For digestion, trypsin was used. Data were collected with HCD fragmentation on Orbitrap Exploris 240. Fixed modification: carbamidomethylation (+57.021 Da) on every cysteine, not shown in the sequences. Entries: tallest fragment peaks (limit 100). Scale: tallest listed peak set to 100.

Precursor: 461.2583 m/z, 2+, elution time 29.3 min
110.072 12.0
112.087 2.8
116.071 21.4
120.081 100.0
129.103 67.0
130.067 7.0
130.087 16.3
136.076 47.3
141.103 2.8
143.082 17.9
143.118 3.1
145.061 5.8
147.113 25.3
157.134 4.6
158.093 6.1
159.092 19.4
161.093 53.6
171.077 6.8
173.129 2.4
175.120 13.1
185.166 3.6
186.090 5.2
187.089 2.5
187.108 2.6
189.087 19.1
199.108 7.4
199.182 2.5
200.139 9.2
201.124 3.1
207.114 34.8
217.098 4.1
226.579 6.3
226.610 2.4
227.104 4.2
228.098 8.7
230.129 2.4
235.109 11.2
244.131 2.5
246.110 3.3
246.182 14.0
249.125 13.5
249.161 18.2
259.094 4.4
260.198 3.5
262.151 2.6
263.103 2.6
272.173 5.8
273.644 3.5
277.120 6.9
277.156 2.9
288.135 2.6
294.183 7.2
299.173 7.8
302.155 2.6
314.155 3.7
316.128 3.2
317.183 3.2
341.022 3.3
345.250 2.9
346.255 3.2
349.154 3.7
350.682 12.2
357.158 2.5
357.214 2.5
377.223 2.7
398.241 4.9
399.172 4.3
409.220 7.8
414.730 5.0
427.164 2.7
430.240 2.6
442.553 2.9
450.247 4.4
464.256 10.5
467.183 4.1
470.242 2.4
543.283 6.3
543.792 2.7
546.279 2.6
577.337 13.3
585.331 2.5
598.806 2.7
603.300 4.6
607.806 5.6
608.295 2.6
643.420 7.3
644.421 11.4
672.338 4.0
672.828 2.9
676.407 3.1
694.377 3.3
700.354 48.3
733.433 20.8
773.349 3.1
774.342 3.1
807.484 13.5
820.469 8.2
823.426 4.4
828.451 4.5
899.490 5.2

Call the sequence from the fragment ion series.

The neutral mass of the precursor (m/z 461.2583, 2+) is 920.502 Da.

y series, read from the C-terminus, beginning at water plus a proton (19.018):
y1 147.113: +128.095 = K
y2 246.182: +99.069 = V
y3 377.223: +131.041 = M
y4 464.256: +87.033 = S
y5 577.337: +113.081 = L/I
y6 676.407: +99.070 = V
y7 733.433: +57.026 = G
y8 820.469: +87.036 = S
From the end of the y ladder to the whole peptide (MH+): 101.04 = T

We read the b series from the N-terminus, starting from a proton (1.007):
b2 189.087: +188.080 = a gap, perhaps G + M, or S + T
b3 246.110: +57.023 = G

The match is TSGVLSMVK (calculated mass 920.500 Da). The steps do not tell L from I, so the letters chosen there are not shown by the ladders.

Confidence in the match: very strong
Interpreted peaks: y1-H2O (129.103); y1-NH3 (130.087); y1 (147.113); a2 (161.093); b2-H2O (171.077); b2 (189.087); b3-H2O (228.098); SGV internal (244.131); b3 (246.110); y2 (246.182); SGVL internal (357.214); y3 (377.223); y4 (464.256); y5 (577.337); y6 (676.407); y7 (733.433); y8 (820.469)